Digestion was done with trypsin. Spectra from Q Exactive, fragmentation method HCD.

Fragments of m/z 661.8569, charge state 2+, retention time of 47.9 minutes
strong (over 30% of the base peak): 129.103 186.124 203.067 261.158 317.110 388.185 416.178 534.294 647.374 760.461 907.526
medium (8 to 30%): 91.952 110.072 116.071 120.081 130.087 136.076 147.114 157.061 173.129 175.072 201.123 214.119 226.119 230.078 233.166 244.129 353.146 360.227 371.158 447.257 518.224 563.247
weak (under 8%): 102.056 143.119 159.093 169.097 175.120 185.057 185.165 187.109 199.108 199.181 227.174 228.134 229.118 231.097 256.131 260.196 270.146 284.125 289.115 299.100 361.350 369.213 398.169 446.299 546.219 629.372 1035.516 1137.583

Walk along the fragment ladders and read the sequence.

Precursor record: m/z 661.8569 | charge 2+ | neutral mass 1321.699 Da.

y-ion series, C-terminus onward, starting at 19.018 (water plus a proton):
y1 147.114: +128.096 = K
y2 261.158: +114.044 = N
y3 360.227: +99.069 = V
y4 447.257: +87.030 = S
y5 534.294: +87.037 = S
y6 647.374: +113.080 = L/I
y7 760.461: +113.087 = L/I
y8 907.526: +147.065 = F
From: last y ion; to: whole peptide (MH+); difference: 415.18 = an unread stretch

Series: b; read from: N-terminus; start: a proton (1.007):
b2 203.067: +202.060 = possibly A + M, or C + V, or D + S (order not shown)
b3 317.110: +114.043 = N
b4 416.178: +99.068 = V
b5 563.247: +147.069 = F

Result: (202.060 Da)NVFLLSSVNK, incomplete where a mass is shown. Each L may be isoleucine.

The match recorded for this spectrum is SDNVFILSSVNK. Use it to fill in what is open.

Gap 202.060 -> SD (202.059)
Whole peptide: calculated 1321.688 Da, measured 1321.699.

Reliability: very strong, 99%
Fragment annotation: 120.081 = F immonium; 129.103 = y1-H2O; 130.087 = y1-NH3; 147.114 = y1; 169.097 = SV-H2O internal; 173.129 = LS-CO internal; 175.072 = a2; 185.057 = b2-H2O; 186.124 = NV-CO internal; 187.109 = SV internal; 199.181 = IL-CO internal; 201.123 = LS internal; 203.067 = b2; 214.119 = NV internal; 227.174 = IL internal; 230.078 = DN internal; 244.129 = y2-NH3; 261.158 = y2; 289.115 = a3; 299.100 = b3-H2O; 317.110 = b3; 360.227 = y3; 388.185 = a4; 398.169 = b4-H2O; 416.178 = b4; 447.257 = y4; 534.294 = y5; 546.219 = b5-NH3; 563.247 = b5; 629.372 = y6-H2O; 647.374 = y6; 760.461 = y7; 907.526 = y8